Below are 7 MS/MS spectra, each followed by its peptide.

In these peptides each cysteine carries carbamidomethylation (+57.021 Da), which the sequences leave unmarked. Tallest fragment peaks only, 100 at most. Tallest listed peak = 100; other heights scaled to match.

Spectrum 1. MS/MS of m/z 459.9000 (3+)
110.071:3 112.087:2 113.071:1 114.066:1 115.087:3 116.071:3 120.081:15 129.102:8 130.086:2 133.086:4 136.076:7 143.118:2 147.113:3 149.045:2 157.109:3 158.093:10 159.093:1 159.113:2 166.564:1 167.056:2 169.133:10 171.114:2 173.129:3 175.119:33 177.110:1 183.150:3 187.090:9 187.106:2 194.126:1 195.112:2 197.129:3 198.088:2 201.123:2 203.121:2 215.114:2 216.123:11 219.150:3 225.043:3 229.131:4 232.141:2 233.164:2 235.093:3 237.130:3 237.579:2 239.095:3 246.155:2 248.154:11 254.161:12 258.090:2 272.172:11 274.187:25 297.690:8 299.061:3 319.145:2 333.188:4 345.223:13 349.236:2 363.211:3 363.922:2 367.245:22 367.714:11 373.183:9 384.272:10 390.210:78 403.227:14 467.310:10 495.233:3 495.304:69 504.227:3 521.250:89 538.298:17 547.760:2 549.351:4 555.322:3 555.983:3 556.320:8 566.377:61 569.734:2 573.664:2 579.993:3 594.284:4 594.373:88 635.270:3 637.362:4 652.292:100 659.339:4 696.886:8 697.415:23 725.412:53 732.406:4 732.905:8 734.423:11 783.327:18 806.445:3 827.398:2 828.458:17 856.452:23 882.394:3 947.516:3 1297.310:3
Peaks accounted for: y1 = 175.119, y2 = 246.155, y3 = 333.188, y4 = 390.210, y5 = 521.250, y6 = 652.292, y7 = 783.327, y8 = 882.394, b2 = 254.161, b3 = 367.245, b4 = 495.304, b4++ = 248.154, b5 = 594.373, b5++ = 297.690, b6 = 725.412, b6++ = 363.211, b7 = 856.452, y1-H2O = 157.109, y1-NH3 = 158.093, y2-NH3 = 229.131, y4-NH3 = 373.183, y5-NH3 = 504.227, y6-NH3 = 635.270, b3-H2O = 349.236, a4 = 467.310, a5 = 566.377, a6 = 697.415, a7 = 828.458, R-NH3 immonium = 112.087
Likeliest peptide: RPIQVMMMGSAR as its M+1 isotope (confidence 0.90)
Molecular formula: C56H101N19O15S3 | Residues whose order the peaks leave open: R1-P2

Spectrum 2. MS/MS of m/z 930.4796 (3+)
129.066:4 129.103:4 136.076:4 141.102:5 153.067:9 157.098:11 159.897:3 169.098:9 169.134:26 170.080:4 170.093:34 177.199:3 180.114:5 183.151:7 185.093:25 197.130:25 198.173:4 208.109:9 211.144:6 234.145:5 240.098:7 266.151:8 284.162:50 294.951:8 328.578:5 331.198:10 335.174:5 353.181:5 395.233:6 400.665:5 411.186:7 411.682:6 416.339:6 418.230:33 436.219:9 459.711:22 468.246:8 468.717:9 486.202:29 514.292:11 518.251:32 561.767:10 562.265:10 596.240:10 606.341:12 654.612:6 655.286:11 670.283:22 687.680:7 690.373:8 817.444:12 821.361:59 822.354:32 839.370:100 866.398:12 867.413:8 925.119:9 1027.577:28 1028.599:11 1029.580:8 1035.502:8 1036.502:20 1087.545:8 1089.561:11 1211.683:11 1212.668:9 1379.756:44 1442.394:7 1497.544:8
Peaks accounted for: y2 = 234.145, y3 = 331.198, y4 = 418.230, y9 = 817.444, y11 = 1027.577, y11++ = 514.292, y13++ = 606.341, y15 = 1379.756, y15++ = 690.373, y1-H2O = 129.103, y3-H2O++ = 157.098, internal PAP = 266.151, internal SPV = 284.162, internal PAPS = 353.181, internal PSPVS = 468.246, internal PSWD = 486.202, internal PSWDPS = 670.283
Likeliest peptide: (+42.01)-QPSWDPSPVSSTVPAPSPLSAAAVSPSK (confidence 0.90)
Molecular formula: C124H193N31O42 | Residues whose order the peaks leave open: Q1-V13, P14-A15, P16-S17, P18-L19, S20-V24, S27-K28

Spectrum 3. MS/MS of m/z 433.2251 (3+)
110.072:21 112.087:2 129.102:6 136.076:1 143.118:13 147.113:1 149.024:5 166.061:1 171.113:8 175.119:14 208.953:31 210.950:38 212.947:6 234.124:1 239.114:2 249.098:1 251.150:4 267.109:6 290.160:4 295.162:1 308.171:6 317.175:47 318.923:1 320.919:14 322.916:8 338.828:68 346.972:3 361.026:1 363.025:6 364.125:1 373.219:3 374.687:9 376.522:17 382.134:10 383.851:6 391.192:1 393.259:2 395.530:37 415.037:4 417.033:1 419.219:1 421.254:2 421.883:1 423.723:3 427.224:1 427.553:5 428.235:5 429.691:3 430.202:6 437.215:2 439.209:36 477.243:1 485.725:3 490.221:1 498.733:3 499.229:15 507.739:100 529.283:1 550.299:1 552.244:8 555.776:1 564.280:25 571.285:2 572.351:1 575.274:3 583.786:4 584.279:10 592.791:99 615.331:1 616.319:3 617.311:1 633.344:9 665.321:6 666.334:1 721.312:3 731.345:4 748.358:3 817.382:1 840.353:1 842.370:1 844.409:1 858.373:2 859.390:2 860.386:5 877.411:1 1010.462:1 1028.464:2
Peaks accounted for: y1 = 175.119, y5 = 633.344, y5++ = 317.175, y6++ = 374.687, y7 = 877.411, y7++ = 439.209, y8++ = 507.739, y8+++ = 338.828, y9++ = 564.280, y9+++ = 376.522, y10++ = 592.791, y10+++ = 395.530, b2 = 171.113, b4 = 421.254, b5 = 550.299, b6 = 665.321, y3-NH3 = 428.235, y4-NH3 = 529.283, y5-H2O = 615.331, y5-NH3 = 616.319, y5-H2O++ = 308.171, y6-NH3 = 731.345, y7-NH3 = 860.386, y7-H2O++ = 430.202, y8-H2O++ = 498.733, y8-NH3++ = 499.229, y10-H2O++ = 583.786, y10-NH3++ = 584.279, a2 = 143.118, a4 = 393.259, precursor-H2O+++ = 427.224, precursor-NH3+++ = 427.553, internal HE-CO = 239.114, internal HE-H2O = 249.098, internal IH = 251.150, internal HE = 267.109, internal HED-H2O = 364.125, internal HED = 382.134, internal GIHE = 437.215, H immonium = 110.072, R-NH3 immonium = 112.087
Likeliest peptide: LGIHEDSTNRR (confidence 0.90)
Molecular formula: C52H88N20O19 | Residues whose order the peaks leave open: S7-R10

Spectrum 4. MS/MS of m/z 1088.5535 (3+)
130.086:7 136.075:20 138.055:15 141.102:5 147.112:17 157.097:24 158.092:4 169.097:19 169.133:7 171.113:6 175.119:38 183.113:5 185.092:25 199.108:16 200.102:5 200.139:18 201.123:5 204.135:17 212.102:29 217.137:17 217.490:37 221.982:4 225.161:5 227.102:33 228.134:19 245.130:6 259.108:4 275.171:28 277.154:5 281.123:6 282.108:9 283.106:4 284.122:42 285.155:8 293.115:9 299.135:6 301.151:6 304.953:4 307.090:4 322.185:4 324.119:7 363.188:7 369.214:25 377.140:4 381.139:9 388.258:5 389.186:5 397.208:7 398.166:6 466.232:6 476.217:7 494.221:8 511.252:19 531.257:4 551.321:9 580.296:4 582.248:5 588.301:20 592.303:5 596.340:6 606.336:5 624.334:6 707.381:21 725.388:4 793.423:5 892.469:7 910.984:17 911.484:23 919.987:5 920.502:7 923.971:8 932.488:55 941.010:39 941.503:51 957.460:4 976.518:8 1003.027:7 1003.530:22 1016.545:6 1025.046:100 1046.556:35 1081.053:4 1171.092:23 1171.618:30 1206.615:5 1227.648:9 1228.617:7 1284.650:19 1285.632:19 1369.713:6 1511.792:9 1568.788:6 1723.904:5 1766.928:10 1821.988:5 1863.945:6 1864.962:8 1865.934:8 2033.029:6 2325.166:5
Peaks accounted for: y1 = 175.119, y2 = 322.185, y5 = 606.336, y6 = 707.381, y9 = 1046.556, y14++ = 793.423, y16++ = 892.469, y17++ = 941.010, y18++ = 976.518, y19++ = 1025.046, y21++ = 1171.092, y22++ = 1227.648, y23++ = 1284.650, y25++ = 1369.713, b2 = 185.092, b3 = 299.135, b6 = 582.248, y1-NH3 = 158.092, y4-NH3 = 476.217, y8-NH3 = 932.488, y13-NH3 = 1511.792, y14-NH3 = 1568.788, y16-NH3 = 1766.928, y17-NH3 = 1863.945, y19-NH3++ = 1016.545, y20-NH3++ = 1081.053, b3-H2O = 281.123, b3-NH3 = 282.108, a2 = 157.097, internal PEG = 284.122, internal GIN = 285.155, internal PEGI = 397.208, internal NPEG = 398.166, internal PEGIN = 511.252, internal PEGINI = 624.334, Y immonium = 136.075, y17++ iso1 = 941.503, y17-NH3 iso1 = 1864.962
Likeliest peptide: SPNPEGINIYEPAPPTGPTQRPLETLGNFR as its M+1 isotope (confidence 0.90)
Molecular formula: C145H224N40O46 | Residues whose order the peaks leave open: S1-P2, P4-E5, Y10-E11, P15-T16, G17-R21, P22-E24, L26-N28

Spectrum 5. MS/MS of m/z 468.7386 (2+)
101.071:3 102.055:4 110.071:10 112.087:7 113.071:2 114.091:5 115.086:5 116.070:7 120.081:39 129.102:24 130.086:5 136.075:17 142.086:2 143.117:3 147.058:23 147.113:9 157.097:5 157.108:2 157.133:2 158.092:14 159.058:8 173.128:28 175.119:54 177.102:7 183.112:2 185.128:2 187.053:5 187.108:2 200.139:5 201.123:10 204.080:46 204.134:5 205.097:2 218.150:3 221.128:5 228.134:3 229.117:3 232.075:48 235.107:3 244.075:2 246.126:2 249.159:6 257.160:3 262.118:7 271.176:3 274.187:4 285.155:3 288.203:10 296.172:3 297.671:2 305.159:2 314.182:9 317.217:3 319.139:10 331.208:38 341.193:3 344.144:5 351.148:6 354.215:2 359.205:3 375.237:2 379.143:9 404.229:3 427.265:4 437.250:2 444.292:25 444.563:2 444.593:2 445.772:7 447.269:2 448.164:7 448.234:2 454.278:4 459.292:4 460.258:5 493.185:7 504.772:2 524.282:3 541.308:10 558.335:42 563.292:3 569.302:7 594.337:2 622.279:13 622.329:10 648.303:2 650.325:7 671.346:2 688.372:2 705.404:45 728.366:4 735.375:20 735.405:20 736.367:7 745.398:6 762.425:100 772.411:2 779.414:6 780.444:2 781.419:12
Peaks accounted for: y1 = 175.119, y2 = 274.187, y3 = 331.208, y4 = 444.292, y5 = 558.335, y6 = 705.404, y7 = 762.425, b2 = 232.075, b3 = 379.143, b4 = 493.185, y1-H2O = 157.108, y1-NH3 = 158.092, y2-NH3 = 257.160, y3-NH3 = 314.182, y4-NH3 = 427.265, y5-NH3 = 541.308, y6-NH3 = 688.372, y7-NH3 = 745.398, a1 = 147.058, a2 = 204.080, a3 = 351.148, internal GV-CO = 129.102, internal GV = 157.097, internal GF-CO = 177.102, internal NI-CO = 200.139, internal GF = 205.097, internal NI = 228.134, internal FN = 262.118, internal NIG = 285.155, internal GFN = 319.139, R-NH3 immonium = 112.087, F immonium = 120.081
Likeliest peptide: (+43.01)-MGFNIGVR (confidence 0.99)
Molecular formula: C40H65N13O11S | Residues whose order the peaks leave open: none

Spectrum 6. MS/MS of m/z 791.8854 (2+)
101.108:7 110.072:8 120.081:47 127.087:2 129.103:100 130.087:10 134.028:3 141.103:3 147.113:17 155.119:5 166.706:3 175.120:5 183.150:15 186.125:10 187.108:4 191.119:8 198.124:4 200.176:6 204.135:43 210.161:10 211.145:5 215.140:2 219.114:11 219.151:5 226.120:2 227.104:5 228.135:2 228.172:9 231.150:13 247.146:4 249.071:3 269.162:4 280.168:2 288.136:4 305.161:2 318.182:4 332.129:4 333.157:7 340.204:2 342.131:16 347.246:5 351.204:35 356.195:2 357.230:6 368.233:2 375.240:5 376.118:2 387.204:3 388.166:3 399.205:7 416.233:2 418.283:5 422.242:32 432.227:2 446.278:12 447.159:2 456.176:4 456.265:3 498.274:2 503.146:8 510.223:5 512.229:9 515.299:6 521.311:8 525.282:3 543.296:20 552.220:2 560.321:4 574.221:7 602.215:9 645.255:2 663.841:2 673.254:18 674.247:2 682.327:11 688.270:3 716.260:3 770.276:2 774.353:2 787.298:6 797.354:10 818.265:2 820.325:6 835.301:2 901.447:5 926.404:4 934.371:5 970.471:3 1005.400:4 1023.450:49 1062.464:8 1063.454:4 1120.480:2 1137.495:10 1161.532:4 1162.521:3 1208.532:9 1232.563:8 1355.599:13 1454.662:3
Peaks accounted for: y1 = 147.113, y2 = 204.135, y3 = 351.204, y4 = 422.242, y5 = 521.311, y10 = 1137.495, y11 = 1208.532, y12 = 1355.599, y13 = 1454.662, b2 = 228.172, b3 = 375.240, b4 = 446.278, b9 = 1062.464, b10 = 1161.532, b11 = 1232.563, y1-H2O = 129.103, y1-NH3 = 130.087, y2-H2O = 186.125, y2-NH3 = 187.108, b2-H2O = 210.161, b2-NH3 = 211.145, b3-H2O = 357.230, b5-H2O = 543.296, a1 = 101.108, a2 = 200.176, a3 = 347.246, a4 = 418.283, internal FA-CO = 191.119, internal FA = 219.114, internal VF-CO = 219.151, internal PE = 227.104, internal VF = 247.146, internal VFA = 318.182, internal N(+0.98)PE = 342.131, F immonium = 120.081
Likeliest peptide: KVFAN(+0.98)PEDCVAFGK (confidence 0.99)
Molecular formula: C71H107N17O22S | Residues whose order the peaks leave open: N5-C9

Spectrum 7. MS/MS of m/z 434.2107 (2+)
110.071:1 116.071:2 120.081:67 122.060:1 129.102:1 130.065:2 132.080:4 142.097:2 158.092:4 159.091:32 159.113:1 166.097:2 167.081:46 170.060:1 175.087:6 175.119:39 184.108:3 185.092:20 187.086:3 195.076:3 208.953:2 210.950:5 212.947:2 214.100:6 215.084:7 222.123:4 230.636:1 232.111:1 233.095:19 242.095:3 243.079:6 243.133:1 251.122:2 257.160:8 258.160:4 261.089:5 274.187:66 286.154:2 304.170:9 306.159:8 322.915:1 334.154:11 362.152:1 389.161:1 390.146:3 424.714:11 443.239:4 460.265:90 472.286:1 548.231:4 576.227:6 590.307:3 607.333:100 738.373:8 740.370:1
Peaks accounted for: y1 = 175.119, y2 = 274.187, y3 = 460.265, y4 = 607.333, y4++ = 304.170, y5 = 738.373, b2 = 261.089, y1-NH3 = 158.092, y2-NH3 = 257.160, y3-NH3 = 443.239, y4-NH3 = 590.307, b2-H2O = 243.079, b3-H2O = 390.146, b4-H2O = 576.227, a2 = 233.095, internal WV-CO = 258.160, internal WV = 286.154, internal FW-CO = 306.159, internal FW = 334.154, F immonium = 120.081, W immonium = 159.091
Likeliest peptide: Q(+0.98)MFWVR (confidence 0.99)
Molecular formula: C41H58N10O9S | Residues whose order the peaks leave open: none

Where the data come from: Taxonomy: Homo sapiens. Proteolysis was carried out with trypsin. MS/MS fragmentation: HCD.